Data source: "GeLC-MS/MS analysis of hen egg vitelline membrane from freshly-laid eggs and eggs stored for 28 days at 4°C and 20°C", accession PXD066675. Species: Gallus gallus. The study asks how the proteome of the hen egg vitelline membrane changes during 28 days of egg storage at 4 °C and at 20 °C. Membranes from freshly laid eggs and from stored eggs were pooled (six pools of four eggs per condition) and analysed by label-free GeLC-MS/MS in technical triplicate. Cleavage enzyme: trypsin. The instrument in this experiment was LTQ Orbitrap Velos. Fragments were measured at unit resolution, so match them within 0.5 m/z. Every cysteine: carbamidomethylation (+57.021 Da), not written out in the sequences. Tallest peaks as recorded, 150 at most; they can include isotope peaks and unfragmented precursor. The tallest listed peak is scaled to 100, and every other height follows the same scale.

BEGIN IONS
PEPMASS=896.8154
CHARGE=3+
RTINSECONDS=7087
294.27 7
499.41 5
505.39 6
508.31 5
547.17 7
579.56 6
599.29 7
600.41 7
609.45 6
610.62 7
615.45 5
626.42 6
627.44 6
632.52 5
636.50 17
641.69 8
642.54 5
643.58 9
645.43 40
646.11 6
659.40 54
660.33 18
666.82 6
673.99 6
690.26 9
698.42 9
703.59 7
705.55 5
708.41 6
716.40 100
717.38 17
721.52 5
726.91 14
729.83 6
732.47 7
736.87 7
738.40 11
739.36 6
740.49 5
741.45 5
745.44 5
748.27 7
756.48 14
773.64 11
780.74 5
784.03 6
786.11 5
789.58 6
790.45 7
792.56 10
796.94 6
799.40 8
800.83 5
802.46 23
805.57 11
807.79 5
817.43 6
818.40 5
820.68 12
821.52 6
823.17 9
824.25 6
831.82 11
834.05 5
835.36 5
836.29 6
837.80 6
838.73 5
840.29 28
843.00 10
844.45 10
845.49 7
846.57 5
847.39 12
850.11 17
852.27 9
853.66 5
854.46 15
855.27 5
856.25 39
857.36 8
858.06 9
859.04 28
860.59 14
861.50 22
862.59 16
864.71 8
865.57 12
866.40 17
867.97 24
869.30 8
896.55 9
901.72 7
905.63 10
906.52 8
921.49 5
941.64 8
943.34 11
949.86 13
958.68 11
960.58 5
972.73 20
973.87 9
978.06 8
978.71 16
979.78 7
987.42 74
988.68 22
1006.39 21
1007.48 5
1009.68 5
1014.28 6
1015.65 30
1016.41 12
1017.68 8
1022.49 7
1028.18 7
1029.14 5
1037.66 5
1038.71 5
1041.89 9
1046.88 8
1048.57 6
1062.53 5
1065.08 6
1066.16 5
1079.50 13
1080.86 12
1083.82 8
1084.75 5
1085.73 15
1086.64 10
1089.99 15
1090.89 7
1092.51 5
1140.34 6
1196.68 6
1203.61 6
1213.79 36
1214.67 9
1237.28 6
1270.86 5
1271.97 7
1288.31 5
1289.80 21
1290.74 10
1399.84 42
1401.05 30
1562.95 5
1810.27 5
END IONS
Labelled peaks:
716.40,y_7
987.42,b_18++
659.40,y_6
1399.84,b_13
645.43,y_12++
856.25,b_16++
1213.79,b_11
859.04,y_16++
802.46,y_15++
861.50,y_8-H2O
1289.80,y_12
972.73,b_9
660.33,y_6 13C
717.38,y_7 13C
850.11,y_16-H2O++
1085.73,b_10
756.48,b_7-NH3
1079.50,y_10
738.40,y_14++
805.57,b_15++
958.68,y_18++
773.64,b_7
1290.74,y_12 13C
1086.64,b_10 13C
905.63,b_17++
1214.67,b_11 13C
698.42,y_7-H2O
973.87,b_9 13C
1083.82,b_21-H2O++
901.72,b_8
505.39,y_4
1270.86,b_12
960.58,y_9-H2O
Sequence: VVSNFILQALQGEPLTVYGPGTQTR
ID confidence: 0.99
Mass error: -1.4 ppm; Backbone bonds with an ion: 13 of 24; Protein match: UDP-glucuronic acid decarboxylase 1 (UXS1, E1BV28); Organism: Gallus gallus; Neutral mass: 2687.424 Da; Order taken from the database: V1-L7, P14-L15, P20-G21, T22-R25